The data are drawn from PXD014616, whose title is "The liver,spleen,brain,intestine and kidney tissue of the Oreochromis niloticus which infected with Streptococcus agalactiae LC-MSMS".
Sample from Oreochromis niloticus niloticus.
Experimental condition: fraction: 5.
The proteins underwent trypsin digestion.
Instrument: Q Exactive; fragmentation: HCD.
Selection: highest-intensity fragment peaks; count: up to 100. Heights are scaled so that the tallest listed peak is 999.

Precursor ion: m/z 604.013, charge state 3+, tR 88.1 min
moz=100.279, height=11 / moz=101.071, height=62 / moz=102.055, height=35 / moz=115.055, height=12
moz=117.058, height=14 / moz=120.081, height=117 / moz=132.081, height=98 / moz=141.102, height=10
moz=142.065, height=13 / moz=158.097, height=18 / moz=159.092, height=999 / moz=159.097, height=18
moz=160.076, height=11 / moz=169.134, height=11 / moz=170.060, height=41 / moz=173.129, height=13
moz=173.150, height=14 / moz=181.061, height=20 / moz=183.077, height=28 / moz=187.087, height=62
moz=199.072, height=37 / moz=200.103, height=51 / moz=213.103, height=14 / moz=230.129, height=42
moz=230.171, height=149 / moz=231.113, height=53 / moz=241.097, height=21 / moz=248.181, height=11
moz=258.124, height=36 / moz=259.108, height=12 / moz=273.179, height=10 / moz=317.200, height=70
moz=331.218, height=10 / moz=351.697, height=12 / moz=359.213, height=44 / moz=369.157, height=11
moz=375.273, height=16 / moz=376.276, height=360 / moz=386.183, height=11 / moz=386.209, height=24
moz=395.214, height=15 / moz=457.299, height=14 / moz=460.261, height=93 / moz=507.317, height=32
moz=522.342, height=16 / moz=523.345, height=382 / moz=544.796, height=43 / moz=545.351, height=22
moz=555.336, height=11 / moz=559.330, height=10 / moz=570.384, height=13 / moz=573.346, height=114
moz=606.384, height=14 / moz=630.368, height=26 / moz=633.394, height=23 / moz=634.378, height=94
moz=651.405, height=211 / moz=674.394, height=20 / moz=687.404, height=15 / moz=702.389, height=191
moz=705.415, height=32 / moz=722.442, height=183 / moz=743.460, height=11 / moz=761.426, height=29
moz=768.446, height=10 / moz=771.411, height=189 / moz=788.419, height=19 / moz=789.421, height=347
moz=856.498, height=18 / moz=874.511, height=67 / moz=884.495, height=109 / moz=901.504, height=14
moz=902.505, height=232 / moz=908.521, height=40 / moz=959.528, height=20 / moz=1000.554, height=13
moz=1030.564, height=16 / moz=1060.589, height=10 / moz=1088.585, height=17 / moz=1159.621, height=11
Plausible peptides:
* (+229.16)-ETIESLWAQFK(+229.16) - almost certain, 99%
Share of listed intensity explained: 81%
Bond coverage: 10 of 10
Protein's organism: Oreochromis niloticus
Cleavage: one end was not made by the enzyme
Residues whose order the peaks leave open: none
What each peak is:
  101.071 Imm-Q
  102.055 Imm-E
  120.081 Imm-F
  159.092 Imm-W
  200.103 internal AQ
  230.129 internal WA-CO
  230.171 tag ion
  258.124 internal WA
  331.218 a1+
  359.213 b1+
  376.276 y1+
  386.183 internal WAQ
  460.261 b2+
  523.345 y2+
  545.351 a3+
  555.336 b3-H2O+
  573.346 b3+
  633.394 y3-H2O+
  634.378 y3-NH3+
  651.405 y3+
  674.394 a4+
  702.389 b4+
  705.415 y4-NH3+
  722.442 y4+
  761.426 a5+
  771.411 b5-H2O+
  789.421 b5+
  874.511 a6+
  884.495 b6-H2O+
  902.505 b6+
  908.521 y5+
  1060.589 a7+
  1088.585 b7+
  1159.621 b8+